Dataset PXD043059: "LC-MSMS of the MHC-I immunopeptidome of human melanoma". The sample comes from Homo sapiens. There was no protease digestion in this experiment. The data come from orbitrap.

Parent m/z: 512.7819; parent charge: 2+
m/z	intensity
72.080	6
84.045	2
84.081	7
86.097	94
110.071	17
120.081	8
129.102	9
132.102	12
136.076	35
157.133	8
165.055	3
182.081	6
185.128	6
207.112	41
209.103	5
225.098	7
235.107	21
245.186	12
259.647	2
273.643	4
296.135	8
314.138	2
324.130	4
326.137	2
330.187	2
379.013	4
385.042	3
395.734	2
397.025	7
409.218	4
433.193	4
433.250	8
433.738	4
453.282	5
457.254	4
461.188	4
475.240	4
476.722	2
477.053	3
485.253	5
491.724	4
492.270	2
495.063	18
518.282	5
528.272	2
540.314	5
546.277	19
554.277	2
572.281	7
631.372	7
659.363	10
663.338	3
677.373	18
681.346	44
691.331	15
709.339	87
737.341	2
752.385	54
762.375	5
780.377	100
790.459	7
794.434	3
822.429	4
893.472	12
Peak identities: 86.10: immonium L/I, 110.07: immonium H, 132.10: y1, 136.08: immonium Y, 157.13: int(AL-CO), 185.13: int(AL), 207.11: a2, 209.10: int(HA), 225.10: int(HS), 235.11: b2, 245.19: y2, 296.14: int(SHA), 330.19: b3-H2O, 395.73: y7(2+), 409.22: int(SHAL), 433.19: int(HSHA), 453.28: y4, 457.25: a4, 475.24: int(LHSH), 485.25: b4, 540.31: y5, 554.28: b5-H2O, 572.28: b5, 659.36: y6-H2O, 677.37: y6, 681.35: a6, 691.33: b6-H2O, 709.34: b6, 752.39: a7, 762.38: b7-H2O, 780.38: b7, 790.46: y7, 893.47: b8
Matches:
* AYLHSHALI - 99%
Chemical formula: C48H73N13O12
Calculated mass: 1023.5502 Da
Intensity explained: 81%
From protein: Serine/threonine-protein kinase TAO3 (TAOK3, Q9H2K8)
Protein positions: 136-144
Precursor neutral mass: 1023.549 Da